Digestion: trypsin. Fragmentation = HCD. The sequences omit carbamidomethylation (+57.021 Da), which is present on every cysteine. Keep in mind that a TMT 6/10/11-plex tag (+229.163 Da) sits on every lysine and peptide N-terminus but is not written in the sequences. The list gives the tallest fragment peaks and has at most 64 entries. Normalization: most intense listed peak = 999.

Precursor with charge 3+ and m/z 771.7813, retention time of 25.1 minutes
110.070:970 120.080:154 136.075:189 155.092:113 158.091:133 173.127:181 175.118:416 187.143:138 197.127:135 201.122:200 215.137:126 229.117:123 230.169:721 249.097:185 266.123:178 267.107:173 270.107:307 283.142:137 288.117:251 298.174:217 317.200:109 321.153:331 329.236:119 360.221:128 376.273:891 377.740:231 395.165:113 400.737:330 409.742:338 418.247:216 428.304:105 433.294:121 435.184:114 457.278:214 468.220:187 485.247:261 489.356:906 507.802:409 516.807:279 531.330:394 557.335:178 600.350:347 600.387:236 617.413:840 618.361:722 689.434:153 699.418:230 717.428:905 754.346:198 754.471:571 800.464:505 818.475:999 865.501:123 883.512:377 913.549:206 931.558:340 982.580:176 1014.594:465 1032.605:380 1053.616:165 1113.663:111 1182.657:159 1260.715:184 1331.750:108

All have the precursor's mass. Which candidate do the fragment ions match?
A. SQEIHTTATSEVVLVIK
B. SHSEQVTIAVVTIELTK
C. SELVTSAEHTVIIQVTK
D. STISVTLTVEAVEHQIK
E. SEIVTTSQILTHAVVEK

Candidate D: STISVTLTVEAVEHQIK.

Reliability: 99%
Matched peaks:
y_1	376.273
y_2	489.356
y_3	617.413
y_4	754.471
y_4++	377.740
y_5	883.512
y_6	982.580
y_7	1053.616
y_8	1182.657
b_1	317.200
b_2	418.247
b_3	531.330
b_4	618.361
b_5	717.428
b_6	818.475
b_7	931.558
b_8	1032.605
b_10	1260.715
b_11	1331.750
y_3-NH3	600.387
y_5-H2O	865.501
b_4-H2O	600.350
b_5-H2O	699.418
b_6-H2O	800.464
b_7-H2O	913.549
b_8-H2O	1014.594
b_9-H2O	1113.663
a_5	689.434
internal IS-CO	173.127
internal TI-CO	187.143
internal TI-H2O	197.127
internal IS	201.122
internal TI	215.137
internal VE	229.117
internal EH-H2O	249.097
internal HQ	266.123
internal EH	267.107
internal EHQ	395.165
imm. H	110.070
intact tag	230.169